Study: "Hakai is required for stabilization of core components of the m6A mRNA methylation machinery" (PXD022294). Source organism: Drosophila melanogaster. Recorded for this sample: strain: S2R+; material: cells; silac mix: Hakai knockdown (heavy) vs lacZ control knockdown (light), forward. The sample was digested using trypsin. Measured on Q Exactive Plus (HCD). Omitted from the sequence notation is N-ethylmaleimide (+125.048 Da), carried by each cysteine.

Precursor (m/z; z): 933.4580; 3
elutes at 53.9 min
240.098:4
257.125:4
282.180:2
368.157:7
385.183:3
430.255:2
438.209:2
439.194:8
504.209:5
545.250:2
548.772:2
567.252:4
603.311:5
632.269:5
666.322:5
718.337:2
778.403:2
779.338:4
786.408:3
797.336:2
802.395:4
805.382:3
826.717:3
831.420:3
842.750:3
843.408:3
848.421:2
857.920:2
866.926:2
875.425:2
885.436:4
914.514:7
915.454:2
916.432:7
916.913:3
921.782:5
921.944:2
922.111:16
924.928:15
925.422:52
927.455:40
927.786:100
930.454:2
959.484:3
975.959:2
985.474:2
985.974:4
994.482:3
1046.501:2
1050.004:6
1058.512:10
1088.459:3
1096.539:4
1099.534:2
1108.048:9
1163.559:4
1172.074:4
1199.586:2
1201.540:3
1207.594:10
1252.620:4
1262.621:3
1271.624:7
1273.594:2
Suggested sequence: QQQAQVQQQQHEQLHQIDEEVAR (confidence 99%)
PTMs: none; Calculated monoisotopic mass: 2797.3492 Da; Explained intensity: 61%; Backbone bonds with an ion: 13 of 22; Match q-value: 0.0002; Organism: Drosophila melanogaster; Measured neutral mass: 2797.352 Da
Peak assignments: 240.098 b2-NH3; 257.125 b2; 368.157 b3-NH3; 385.183 b3; 438.209 b4-H2O; 439.194 b4-NH3; 548.772 y9++; 567.252 b5-NH3; 603.311 y5; 666.322 b6-NH3; 718.337 y6; 802.395 y13++; 831.420 y7; 843.408 b14-NH3++; 921.944 y15-NH3++; 927.455 p-H2O+++; 927.786 p-NH3+++; 930.454 y15++; 959.484 y8; 975.959 b16-NH3++; 985.474 y16-H2O++; 985.974 y16-NH3++; 994.482 y16++; 1050.004 y17-NH3++; 1058.512 y17++; 1096.539 y9; 1099.534 y18-NH3++; 1108.048 y18++; 1163.559 y19-NH3++; 1172.074 y19++; 1207.594 y20++; 1262.621 y21-H2O++; 1271.624 y21++